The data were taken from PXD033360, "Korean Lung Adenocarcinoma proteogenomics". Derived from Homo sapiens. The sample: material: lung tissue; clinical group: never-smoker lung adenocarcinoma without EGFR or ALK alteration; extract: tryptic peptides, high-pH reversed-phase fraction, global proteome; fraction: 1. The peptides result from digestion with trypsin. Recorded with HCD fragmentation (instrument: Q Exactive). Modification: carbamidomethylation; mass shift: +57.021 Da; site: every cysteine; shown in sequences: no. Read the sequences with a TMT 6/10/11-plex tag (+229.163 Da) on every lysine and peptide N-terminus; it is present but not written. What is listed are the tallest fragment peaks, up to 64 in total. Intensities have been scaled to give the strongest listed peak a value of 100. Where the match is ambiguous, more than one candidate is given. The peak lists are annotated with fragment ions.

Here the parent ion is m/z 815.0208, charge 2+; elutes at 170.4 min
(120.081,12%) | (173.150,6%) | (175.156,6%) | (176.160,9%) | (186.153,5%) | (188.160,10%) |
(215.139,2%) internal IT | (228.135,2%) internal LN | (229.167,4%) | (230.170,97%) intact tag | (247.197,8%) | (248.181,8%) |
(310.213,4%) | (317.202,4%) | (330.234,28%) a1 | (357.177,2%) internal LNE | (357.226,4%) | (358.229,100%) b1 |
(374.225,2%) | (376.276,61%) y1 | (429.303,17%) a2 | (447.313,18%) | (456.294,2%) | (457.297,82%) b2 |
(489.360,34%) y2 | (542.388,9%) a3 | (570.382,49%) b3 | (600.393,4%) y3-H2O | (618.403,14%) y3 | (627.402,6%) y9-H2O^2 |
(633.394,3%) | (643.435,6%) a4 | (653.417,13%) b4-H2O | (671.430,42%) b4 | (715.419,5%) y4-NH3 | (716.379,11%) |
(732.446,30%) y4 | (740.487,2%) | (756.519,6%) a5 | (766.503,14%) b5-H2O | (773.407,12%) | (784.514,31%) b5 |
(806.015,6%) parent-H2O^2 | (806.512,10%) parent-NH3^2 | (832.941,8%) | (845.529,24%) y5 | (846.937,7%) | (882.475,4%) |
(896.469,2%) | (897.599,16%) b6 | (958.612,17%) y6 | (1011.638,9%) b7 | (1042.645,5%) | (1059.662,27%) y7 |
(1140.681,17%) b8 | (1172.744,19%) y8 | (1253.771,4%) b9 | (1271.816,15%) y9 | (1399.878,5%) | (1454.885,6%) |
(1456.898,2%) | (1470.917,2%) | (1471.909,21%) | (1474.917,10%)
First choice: QVITLLNELK - 99%
Modifications: only the fixed ones; Intensity explained: 80%; Bond coverage: 9 of 9; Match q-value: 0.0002; Protein match: 3-ketoacyl-CoA thiolase, peroxisomal (ACAA1, P09110); Residues: 386-395; Taxon: Homo sapiens; Order not shown by the fragments: none